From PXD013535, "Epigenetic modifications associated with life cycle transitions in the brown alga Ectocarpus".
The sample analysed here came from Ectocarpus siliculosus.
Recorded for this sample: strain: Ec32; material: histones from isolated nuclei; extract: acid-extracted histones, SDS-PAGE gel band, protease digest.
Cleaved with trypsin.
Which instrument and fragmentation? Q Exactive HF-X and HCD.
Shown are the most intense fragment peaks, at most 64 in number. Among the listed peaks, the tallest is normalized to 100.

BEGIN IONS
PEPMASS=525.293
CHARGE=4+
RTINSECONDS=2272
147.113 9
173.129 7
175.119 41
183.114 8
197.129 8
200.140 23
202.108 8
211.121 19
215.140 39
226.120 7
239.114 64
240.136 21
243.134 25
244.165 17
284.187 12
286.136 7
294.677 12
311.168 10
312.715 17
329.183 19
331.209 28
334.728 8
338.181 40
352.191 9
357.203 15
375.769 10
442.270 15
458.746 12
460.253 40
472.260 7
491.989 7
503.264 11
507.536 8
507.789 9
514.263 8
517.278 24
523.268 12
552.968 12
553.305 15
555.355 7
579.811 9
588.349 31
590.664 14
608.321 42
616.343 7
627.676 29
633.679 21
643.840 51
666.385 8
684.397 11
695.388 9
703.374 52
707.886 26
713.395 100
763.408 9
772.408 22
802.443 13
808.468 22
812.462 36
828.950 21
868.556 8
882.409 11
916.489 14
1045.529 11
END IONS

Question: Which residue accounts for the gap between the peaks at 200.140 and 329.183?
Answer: The residue matching the gap of 129.043 is glutamate (E), residue mass 129.043.

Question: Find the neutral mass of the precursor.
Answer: That works out to 2097.143 Da: (m/z − 1.00728) × 4.

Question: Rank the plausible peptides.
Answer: AKEILEKAGLENVDKEGVR, probability 99%

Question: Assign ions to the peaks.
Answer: y6 = 703.374, y12(2+) = 643.840, y11(2+) = 608.321, y1 = 175.119, y4 = 460.253, int. EI-CO = 215.140, y5 = 588.349, y3 = 331.209, y13(2+) = 707.886, int. EI = 243.134, b2 = 200.140, y14(2+) = 772.408, y15(2+) = 828.950, y17(3+) = 633.679, b3 = 329.183, y15(3+) isotope = 553.305, b4 = 442.270, y8 = 916.489, y16(3+) = 590.664, y7 = 802.443, y15(3+) = 552.968, y8(2+) = 458.746, y5(2+) = 294.677, y9(2+) = 523.268, y9 = 1045.529, b6 = 684.397, b3-H2O = 311.168, y10(2+) = 579.811, y6(2+) = 352.191, y18(4+) isotope = 507.789, y14-H2O(2+) = 763.408, b6-H2O = 666.385, y18(4+) = 507.536, y9-H2O(2+) = 514.263, b2-NH3 = 183.114, y13(3+) = 472.260, b5 = 555.355